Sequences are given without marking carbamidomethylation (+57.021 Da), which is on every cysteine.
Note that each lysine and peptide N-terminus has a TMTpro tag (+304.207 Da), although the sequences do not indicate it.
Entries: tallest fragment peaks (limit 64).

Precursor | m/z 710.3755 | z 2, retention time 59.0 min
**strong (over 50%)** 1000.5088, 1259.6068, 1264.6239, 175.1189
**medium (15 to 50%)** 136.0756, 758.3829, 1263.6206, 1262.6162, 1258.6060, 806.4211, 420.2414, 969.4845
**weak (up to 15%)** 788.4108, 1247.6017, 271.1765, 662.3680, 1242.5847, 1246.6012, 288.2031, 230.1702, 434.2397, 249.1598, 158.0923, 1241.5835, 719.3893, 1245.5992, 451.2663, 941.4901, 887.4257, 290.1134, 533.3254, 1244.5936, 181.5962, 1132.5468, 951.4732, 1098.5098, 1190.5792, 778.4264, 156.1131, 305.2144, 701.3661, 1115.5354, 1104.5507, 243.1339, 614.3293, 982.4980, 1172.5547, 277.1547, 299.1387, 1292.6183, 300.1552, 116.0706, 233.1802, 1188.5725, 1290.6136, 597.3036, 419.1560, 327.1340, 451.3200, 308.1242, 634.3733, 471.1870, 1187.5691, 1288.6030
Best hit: DLEGSYYLR (99%)
Modifications: only the fixed ones | Calculated monoisotopic mass: 1418.7366 Da | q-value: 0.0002 | Neutral mass: 1418.736 Da
Fragment assignments: 136.0756: imm(Y), 158.0923: y(1)-NH3, 175.1189: y(1), 243.1339: int. LE, 249.1598: int. YL-CO, 271.1765: y(2)-NH3, 277.1547: int. YL, 288.2031: y(2), 290.1134: int. GSY-H2O, 299.1387: int. YY-CO, 300.1552: int. LEG, 305.2144: intact tag, 308.1242: int. GSY, 327.1340: int. YY, 420.2414: b(1), 434.2397: y(3)-NH3, 451.2663: y(3), 471.1870: int. GSYY, 533.3254: b(2), 597.3036: y(4)-NH3, 614.3293: y(4), 634.3733: a(3), 662.3680: b(3), 701.3661: y(5), 719.3893: b(4), 758.3829: y(6), 778.4264: a(5), 788.4108: b(5)-H2O, 806.4211: b(5), 887.4257: y(7), 941.4901: a(6), 951.4732: b(6)-H2O, 969.4845: b(6), 982.4980: y(8)-H2O, 1000.5088: y(8), 1104.5507: a(7), 1132.5468: b(7)

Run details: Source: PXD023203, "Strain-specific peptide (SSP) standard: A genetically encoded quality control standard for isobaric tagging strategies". Taxon: Mus musculus. Mouse liver proteins digested with trypsin, peptides labelled with TMTpro 16-plex, pooled 1:1 across channels, C18 SPE; Orbitrap Eclipse LC-MS with hrMS2, SPS-MS3 or RTS-MS3 acquisition, with or without FAIMS. Conditions of this sample: material: liver; mixed channels: liver from 8 mouse strains (129S1/SvImJ, A/J, C57BL/6J, CAST/EiJ, NOD/ShiLtJ, NZO/HlLtJ, PWK/PhJ, WSB/EiJ). Peptides were produced with trypsin as the protease. Data were collected with HCD fragmentation on Orbitrap Eclipse.